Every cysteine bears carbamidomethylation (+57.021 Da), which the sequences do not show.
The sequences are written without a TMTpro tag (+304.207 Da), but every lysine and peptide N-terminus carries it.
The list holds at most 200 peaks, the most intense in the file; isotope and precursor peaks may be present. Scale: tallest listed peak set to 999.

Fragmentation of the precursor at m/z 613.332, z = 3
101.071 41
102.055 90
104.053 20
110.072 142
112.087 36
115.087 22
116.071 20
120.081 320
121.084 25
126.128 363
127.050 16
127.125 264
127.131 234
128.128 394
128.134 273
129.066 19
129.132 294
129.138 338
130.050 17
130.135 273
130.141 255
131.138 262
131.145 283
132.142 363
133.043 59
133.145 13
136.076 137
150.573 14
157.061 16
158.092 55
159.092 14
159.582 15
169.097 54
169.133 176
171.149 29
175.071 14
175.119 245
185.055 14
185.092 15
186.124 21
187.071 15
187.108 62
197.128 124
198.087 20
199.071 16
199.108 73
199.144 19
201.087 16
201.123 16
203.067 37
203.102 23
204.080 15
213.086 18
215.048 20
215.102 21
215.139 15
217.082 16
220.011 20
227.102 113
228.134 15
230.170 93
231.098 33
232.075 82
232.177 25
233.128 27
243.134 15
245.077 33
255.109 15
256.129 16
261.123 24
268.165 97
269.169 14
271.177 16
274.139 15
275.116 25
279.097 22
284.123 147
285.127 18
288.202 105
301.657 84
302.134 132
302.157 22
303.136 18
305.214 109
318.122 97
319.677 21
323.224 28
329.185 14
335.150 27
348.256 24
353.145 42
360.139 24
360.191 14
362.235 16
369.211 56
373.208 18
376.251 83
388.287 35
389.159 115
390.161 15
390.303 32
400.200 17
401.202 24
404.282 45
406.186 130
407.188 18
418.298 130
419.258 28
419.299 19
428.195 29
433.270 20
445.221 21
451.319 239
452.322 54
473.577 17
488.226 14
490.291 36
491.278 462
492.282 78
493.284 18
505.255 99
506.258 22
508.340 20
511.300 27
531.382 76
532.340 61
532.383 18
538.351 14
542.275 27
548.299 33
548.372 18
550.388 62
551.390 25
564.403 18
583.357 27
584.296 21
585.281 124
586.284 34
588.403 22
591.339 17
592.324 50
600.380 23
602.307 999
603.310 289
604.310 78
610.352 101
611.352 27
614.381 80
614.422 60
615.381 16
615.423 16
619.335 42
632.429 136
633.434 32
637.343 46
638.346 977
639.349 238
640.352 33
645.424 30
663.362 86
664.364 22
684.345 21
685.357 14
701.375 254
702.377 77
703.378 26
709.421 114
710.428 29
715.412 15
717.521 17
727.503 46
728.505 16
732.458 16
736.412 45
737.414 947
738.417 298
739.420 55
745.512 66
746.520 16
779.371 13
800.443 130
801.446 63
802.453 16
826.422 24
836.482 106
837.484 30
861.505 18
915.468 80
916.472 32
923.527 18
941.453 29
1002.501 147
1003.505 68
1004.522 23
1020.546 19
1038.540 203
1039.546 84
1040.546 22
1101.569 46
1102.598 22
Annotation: y1 +R (175.12), y2 +C (335.15), y3 +A (406.19), y4 +V (505.26), y5 +P (602.31), y5²⁺ (301.66), y6 +V (701.38), y7 +V (800.44), y8 +D (915.47), y9 +S (1002.50), y10 +V (1101.57), b1 +A (376.25), b2 +D (491.28), b3 +F (638.35), b4 +V (737.41), b5 +V (836.48), b7 +SD (1038.54), y1-NH3 (158.09), y2-NH3 (318.12), y3-NH3 (389.16), y4-NH3 (488.23), y5-NH3 (585.28), y6-NH3 (684.35), a1 (348.26), a3 (610.35), a4 (709.42), int VS-H2O (169.10), int VP-CO (169.13), int VV-CO (171.15), int SD-CO (175.07), int SD-H2O (185.06), int VS (187.11), int VP (197.13), int VV (199.14), int SD (203.07), int AC-CO (204.08), int DV (215.10), int AC (232.08), int PVA (268.17), int VSD-H2O (284.12), int VSD (302.13), int VVSD (401.20), int PVAC (428.20), imm(R-NH3) (112.09), imm(F) (120.08), imm(C(cam)) (133.04), whole tag (305.21), reporter ion (126.13), reporter ion (127.13), reporter ion (127.13), reporter ion (128.13), reporter ion (128.13), reporter ion (129.13), reporter ion (129.14), reporter ion (130.14), reporter ion (130.14), reporter ion (131.14), reporter ion (131.15), reporter ion (132.14), reporter ion (133.15), imm(F) iso1 (121.08), int PVA iso1 (269.17), int VSD-H2O iso1 (285.13), y5²⁺ iso1 (302.16), int VSD iso1 (303.14), y3-NH3 iso1 (390.16), y3 iso1 (407.19), b2 iso1 (492.28), b2 iso2 (493.28), y4 iso1 (506.26), y5-NH3 iso1 (586.28), y5 iso1 (603.31), y5 iso2 (604.31), a3 iso1 (611.35), b3 iso1 (639.35), b3 iso2 (640.35), y6 iso1 (702.38), y6 iso2 (703.38), a4 iso1 (710.43), b4 iso1 (738.42), b4 iso2 (739.42), y7 iso1 (801.45), y7 iso2 (802.45), b5 iso1 (837.48), y8 iso1 (916.47), y9 iso1 (1003.51), b7 iso1 (1039.55), b7 iso2 (1040.55)
Peptide call: ADFVVSDVVPVACR
Confidence in the match: high, 99%
Calculated mass: 1836.9729 Da
Matched intensity: 76%
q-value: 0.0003
Order not shown by the fragments: none

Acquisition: Source organism: Arabidopsis thaliana. Conditions of this sample: material: seedlings; medium: MS solid medium. The enzyme used for digestion was trypsin. Instrument = Q Exactive HF; fragmentation = HCD.